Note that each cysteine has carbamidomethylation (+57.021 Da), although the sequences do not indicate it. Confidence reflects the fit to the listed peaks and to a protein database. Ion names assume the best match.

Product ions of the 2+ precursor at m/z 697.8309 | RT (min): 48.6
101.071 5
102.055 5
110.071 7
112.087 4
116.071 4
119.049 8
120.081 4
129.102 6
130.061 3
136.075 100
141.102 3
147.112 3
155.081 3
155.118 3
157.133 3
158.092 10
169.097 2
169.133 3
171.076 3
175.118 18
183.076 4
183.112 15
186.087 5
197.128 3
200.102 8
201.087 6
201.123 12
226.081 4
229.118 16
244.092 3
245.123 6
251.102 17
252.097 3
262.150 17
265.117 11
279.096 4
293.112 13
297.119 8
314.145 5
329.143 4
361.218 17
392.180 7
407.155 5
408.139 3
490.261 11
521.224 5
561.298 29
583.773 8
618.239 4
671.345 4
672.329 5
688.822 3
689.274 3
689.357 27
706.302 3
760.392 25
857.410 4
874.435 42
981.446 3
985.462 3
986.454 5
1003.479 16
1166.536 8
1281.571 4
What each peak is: 175.118 is y1 +R, 262.150 is y2 +S, 361.218 is y3 +V, 490.261 is y4 +E, 561.298 is y5 +A, 689.357 is y6 +Q, 760.392 is y7 +A, 874.435 is y8 +N, 1003.479 is y9 +E, 1166.536 is y10 +Y, 583.773 is y10^2, 1281.571 is y11 +D, 229.118 is b2 +LD, 392.180 is b3 +Y, 521.224 is b4 +E, 706.302 is b6 +NA, 158.092 is y1-NH3, 245.123 is y2-NH3, 671.345 is y6-H2O, 672.329 is y6-NH3, 857.410 is y8-NH3, 985.462 is y9-H2O, 986.454 is y9-NH3, 618.239 is b5-NH3, 689.274 is b6-NH3, 201.123 is a2, 688.822 is parent-H2O^2, 183.076 is int AE-H2O, 186.087 is int NA, 200.102 is int AQ, 201.087 is int AE, 226.081 is int EN-H2O, 244.092 is int EN, 251.102 is int DY-CO, 265.117 is int YE-CO, 279.096 is int DY, 293.112 is int YE, 314.145 is int NAQ, 329.143 is int QAE, 407.155 is int YEN, 408.139 is int DYE, 101.071 is Imm-Q, 102.055 is Imm-E, 112.087 is Imm-R-NH3, 136.075 is Imm-Y
Best candidate: LDYENAQAEVSR, high
Mods: none
Formula: C58H91N17O23
Calculated monoisotopic mass: 1393.6474 Da
Precursor mass error: -0.1 ppm
Intensity explained: 86%
Bonds covered: 11 of 11
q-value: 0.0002
From protein: Kinesin-like protein (Bma-unc-116, A0A0H5S9P3)
Residues: 489-500
Organism: Brugia malayi
Measured neutral mass: 1393.647 Da

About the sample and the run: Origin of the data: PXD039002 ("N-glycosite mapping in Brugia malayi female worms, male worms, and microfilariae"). The sample was obtained from Brugia malayi. Sample conditions: material: microfilariae; time: microfilariae; treatment: PNGase F deglycosylation in 18O water; extract: total tryptic peptides (no enrichment). The proteins were cleaved with trypsin. Recorded with HCD fragmentation (instrument: Q Exactive).